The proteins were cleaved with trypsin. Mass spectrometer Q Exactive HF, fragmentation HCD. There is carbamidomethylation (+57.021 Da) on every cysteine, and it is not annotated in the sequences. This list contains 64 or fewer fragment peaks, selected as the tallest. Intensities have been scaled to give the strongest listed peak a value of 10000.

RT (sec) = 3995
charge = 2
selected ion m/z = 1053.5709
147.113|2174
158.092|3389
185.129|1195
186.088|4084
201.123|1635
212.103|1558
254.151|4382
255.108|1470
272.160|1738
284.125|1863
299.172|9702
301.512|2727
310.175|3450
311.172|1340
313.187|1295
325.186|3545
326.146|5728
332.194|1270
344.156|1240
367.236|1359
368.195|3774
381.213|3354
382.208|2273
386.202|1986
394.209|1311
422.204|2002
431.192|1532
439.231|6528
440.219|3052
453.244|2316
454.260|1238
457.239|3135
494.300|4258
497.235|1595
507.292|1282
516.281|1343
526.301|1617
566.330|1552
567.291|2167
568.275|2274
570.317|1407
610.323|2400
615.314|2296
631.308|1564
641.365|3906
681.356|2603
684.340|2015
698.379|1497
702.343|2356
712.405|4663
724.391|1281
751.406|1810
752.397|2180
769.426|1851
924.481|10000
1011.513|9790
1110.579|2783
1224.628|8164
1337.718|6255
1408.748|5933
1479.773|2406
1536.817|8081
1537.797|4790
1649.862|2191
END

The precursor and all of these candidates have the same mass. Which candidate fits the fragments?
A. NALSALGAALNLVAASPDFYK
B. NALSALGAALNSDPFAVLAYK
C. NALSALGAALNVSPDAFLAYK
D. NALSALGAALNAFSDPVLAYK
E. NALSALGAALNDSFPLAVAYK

Choice C (NALSALGAALNVSPDAFLAYK). For the b and y ions, the match counts are 16 for A, 18 for B, 22 for C, 18 for D and 17 for E.

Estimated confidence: secure, 99%
Peak labels:
mz,ion
147.113,y1
158.092,a2
185.129,int(AL)
186.088,b2
201.123,int(LS)
254.151,int(ALS-H2O)
272.160,int(ALS)
284.125,int(PDA)
299.172,b3
310.175,y2
313.187,int(ALGA)
332.194,int(AFL)
368.195,b4-H2O
381.213,y3
386.202,b4
431.192,int(PDAF)
439.231,b5-H2O
440.219,b5-NH3
457.239,b5
494.300,y4
570.317,b6
610.323,b7-NH3
615.314,int(PDAFLA)
641.365,y5
681.356,b8-NH3
698.379,b8
712.405,y6
751.406,b9-H2O
752.397,b9-NH3
769.426,b9
924.481,y8
1011.513,y9
1110.579,y10
1224.628,y11
1337.718,y12
1408.748,y13
1479.773,y14
1536.817,y15
1649.862,y16